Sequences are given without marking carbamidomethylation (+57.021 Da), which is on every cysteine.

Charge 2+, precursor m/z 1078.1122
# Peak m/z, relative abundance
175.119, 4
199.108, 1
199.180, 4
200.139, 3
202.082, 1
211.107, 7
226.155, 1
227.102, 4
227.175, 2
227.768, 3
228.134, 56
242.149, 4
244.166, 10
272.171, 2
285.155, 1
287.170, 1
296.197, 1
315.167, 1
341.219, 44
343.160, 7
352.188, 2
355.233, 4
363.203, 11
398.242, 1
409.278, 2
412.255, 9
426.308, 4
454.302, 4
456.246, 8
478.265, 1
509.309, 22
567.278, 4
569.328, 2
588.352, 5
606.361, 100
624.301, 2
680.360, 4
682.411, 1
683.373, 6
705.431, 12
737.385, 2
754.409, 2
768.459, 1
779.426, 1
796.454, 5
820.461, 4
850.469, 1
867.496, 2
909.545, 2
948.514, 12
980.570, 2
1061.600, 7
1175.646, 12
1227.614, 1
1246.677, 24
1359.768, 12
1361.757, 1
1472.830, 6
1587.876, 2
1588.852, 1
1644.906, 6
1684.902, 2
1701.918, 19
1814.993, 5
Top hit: VQLIGGDLLANIQDVPPPAPK
P(correct): 99%
Modifications: none
Theoretical neutral mass: 2154.2049 Da
Precursor mass error: +2.3 ppm
Matched intensity: 87%
Cleavages seen: 17 of 20
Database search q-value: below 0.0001
Protein: Tetratricopeptide repeat protein (MXAN_4870, Q1D2U5)
Location: 1140-1160
Species: Myxococcus xanthus
Order not fixed by the main ion series: V1-Q2, P18-A19, P20-K21
Fragment matches:
* 244.166 = y2 +PK
* 412.255 = y4 +PA
* 509.309 = y5 +P
* 606.361 = y6 +P
* 705.431 = y7 +V
* 820.461 = y8 +D
* 948.514 = y9 +Q
* 1061.600 = y10 +I
* 1175.646 = y11 +N
* 1246.677 = y12 +A
* 1359.768 = y13 +L
* 1587.876 = y15 +DL
* 1644.906 = y16 +G
* 1701.918 = y17 +G
* 1814.993 = y18 +I
* 228.134 = b2 +VQ
* 341.219 = b3 +L
* 454.302 = b4 +I
* 683.373 = b7 +GGD
* 796.454 = b8 +L
* 909.545 = b9 +L
* 980.570 = b10 +A
* 226.155 = y2-18
* 1684.902 = y17-17
* 211.107 = b2-17
* 779.426 = b8-17
* 200.139 = a2
* 426.308 = a4
* 768.459 = a8
* 199.180 = LI-28 internal
* 227.175 = LI internal
* 242.149 = QL internal
* 343.160 = QDV internal
* 355.233 = QLI internal
* 363.203 = PPPA internal
* 456.246 = IQDV internal

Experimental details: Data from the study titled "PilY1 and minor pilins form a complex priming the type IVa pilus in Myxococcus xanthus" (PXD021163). Organism: Myxococcus xanthus DK 1622. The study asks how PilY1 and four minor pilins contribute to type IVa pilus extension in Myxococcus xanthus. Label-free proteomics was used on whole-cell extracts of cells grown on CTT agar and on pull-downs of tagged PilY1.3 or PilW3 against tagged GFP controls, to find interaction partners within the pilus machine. Sample details: strain: DK1622 derivative. Protein cleavage by trypsin. MS/MS acquired on Q Exactive.